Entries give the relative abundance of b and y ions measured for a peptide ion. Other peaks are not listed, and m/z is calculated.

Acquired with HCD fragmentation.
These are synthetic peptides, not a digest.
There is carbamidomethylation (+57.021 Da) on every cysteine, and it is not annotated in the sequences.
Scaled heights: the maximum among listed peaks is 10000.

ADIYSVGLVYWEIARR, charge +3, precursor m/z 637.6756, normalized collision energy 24
picco 175.119: 74 y1
picco 187.071: 616 b2
picco 300.155: 1482 b3
picco 463.219: 242 b4
picco 497.267: 48 y7++
picco 515.341: 31 y4
picco 546.801: 102 y8++
picco 550.251: 149 b5
picco 603.343: 248 y9++
picco 631.854: 2542 y10++
picco 649.319: 68 b6
picco 681.388: 1560 y11++
picco 724.904: 7676 y12++
picco 806.436: 10000 y13++
picco 862.978: 2086 y14++
picco 920.491: 471 y15++

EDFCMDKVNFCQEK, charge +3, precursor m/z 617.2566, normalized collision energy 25
picco 147.113: 614 y1
picco 245.077: 2111 b2
picco 276.155: 274 y2
picco 356.160: 692 y5++
picco 392.145: 308 b3
picco 404.214: 428 y3
picco 413.182: 472 y6++
picco 462.716: 149 y7++
picco 526.763: 1304 y8++
picco 552.176: 159 b4
picco 564.245: 2267 y4
picco 570.228: 88 b9++
picco 584.277: 5078 y9++
picco 649.797: 10000 y10++
picco 711.313: 2839 y5
picco 729.812: 9609 y11++
picco 798.243: 114 b6
picco 803.347: 4434 y12++
picco 825.356: 3633 y6
picco 860.860: 1049 y13++
picco 924.424: 886 y7
picco 926.338: 167 b7
picco 1025.407: 118 b8
picco 1052.519: 161 y8
picco 1167.546: 157 y9

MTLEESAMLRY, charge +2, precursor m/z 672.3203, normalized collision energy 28
picco 182.081: 1014 y1
picco 233.095: 4673 b2
picco 338.182: 1844 y2
picco 346.180: 806 b3
picco 451.266: 1542 y3
picco 475.222: 1577 b4
picco 499.734: 191 y8++
picco 556.276: 1028 y9++
picco 581.783: 876 b10++
picco 582.307: 2739 y4
picco 604.265: 600 b5
picco 606.800: 372 y10++
picco 653.344: 3052 y5
picco 691.297: 177 b6
picco 740.376: 7363 y6
picco 762.334: 225 b7
picco 869.419: 9961 y7
picco 893.374: 142 b8
picco 998.461: 10000 y8
picco 1111.545: 7451 y9
picco 1162.559: 307 b10
picco 1212.593: 2234 y10

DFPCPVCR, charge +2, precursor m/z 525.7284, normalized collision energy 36
picco 175.119: 590 y1
picco 263.103: 233 b2
picco 266.139: 367 y4++
picco 335.150: 329 y2
picco 346.154: 619 y5++
picco 394.681: 1185 y6++
picco 434.218: 296 y3
picco 531.271: 10000 y4
picco 691.301: 2588 y5
picco 788.354: 4622 y6

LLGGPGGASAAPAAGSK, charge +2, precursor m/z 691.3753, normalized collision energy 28
picco 147.113: 1108 y1
picco 227.175: 1584 b2
picco 234.145: 260 y2
picco 284.197: 424 b3
picco 291.166: 1052 y3
picco 341.218: 1137 b4
picco 362.203: 706 y4
picco 433.241: 171 y5
picco 438.271: 188 b5
picco 495.293: 523 b6
picco 521.270: 10000 y13++
picco 530.293: 3892 y6
picco 549.781: 2542 y14++
picco 552.314: 525 b7
picco 578.291: 4539 y15++
picco 601.330: 2034 y7
picco 623.351: 688 b8
picco 634.833: 1497 y16++
picco 672.367: 1479 y8
picco 759.400: 4387 y9
picco 830.437: 2111 y10
picco 852.457: 533 b11
picco 887.458: 1910 y11
picco 944.480: 1804 y12
picco 1041.532: 2163 y13
picco 1098.554: 417 y14
picco 1155.575: 2159 y15

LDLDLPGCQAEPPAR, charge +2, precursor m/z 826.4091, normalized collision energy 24
picco 229.118: 602 b2
picco 342.202: 757 b3
picco 440.262: 4612 y4
picco 457.229: 3652 b4
picco 541.756: 3994 y10++
picco 569.304: 355 y5
picco 570.313: 2356 b5
picco 598.298: 1146 y11++
picco 640.341: 439 y6
picco 712.354: 266 y13++
picco 768.400: 431 y7
picco 884.418: 194 b8
picco 985.452: 570 y9
picco 1082.505: 10000 y10
picco 1083.514: 3704 b10
picco 1195.589: 331 y11
picco 1212.557: 1259 b11
picco 1310.616: 406 y12

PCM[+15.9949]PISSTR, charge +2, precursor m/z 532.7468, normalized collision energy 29
picco 175.119: 623 y1
picco 258.091: 5312 b2
picco 276.167: 210 y2
picco 404.205: 957 y7++
picco 405.126: 3667 b3
picco 450.231: 1107 y4
picco 484.220: 3784 y8++
picco 615.263: 786 b5
picco 660.367: 10000 y6
picco 807.403: 4404 y7
picco 967.434: 1656 y8

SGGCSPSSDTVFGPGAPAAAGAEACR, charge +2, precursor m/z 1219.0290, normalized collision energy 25
picco 175.119: 364 y1
picco 335.150: 526 y2
picco 406.187: 1039 y3
picco 449.145: 142 b5
picco 535.229: 768 y4
picco 606.266: 468 y5
picco 633.230: 135 b7
picco 663.288: 1925 y6
picco 720.262: 221 b8
picco 734.325: 2371 y7
picco 805.362: 1807 y8
picco 835.289: 1085 b9
picco 876.399: 184 y9
picco 936.336: 922 b10
picco 973.452: 10000 y10
picco 994.960: 4531 y21++
picco 1035.405: 2949 b11
picco 1038.476: 1381 y22++
picco 1044.489: 797 y11
picco 1101.511: 173 y12
picco 1147.002: 702 y24++
picco 1182.473: 3943 b12
picco 1198.563: 5884 y13
picco 1239.495: 2102 b13
picco 1255.585: 9341 y14
picco 1393.569: 381 b15
picco 1402.653: 7446 y15
picco 1464.606: 3877 b16
picco 1501.722: 1030 y16
picco 1602.769: 983 y17
picco 1632.696: 638 b18
picco 1703.733: 591 b19
picco 1717.796: 459 y18
picco 1774.770: 504 b20
picco 1902.829: 207 b22
picco 1988.913: 625 y21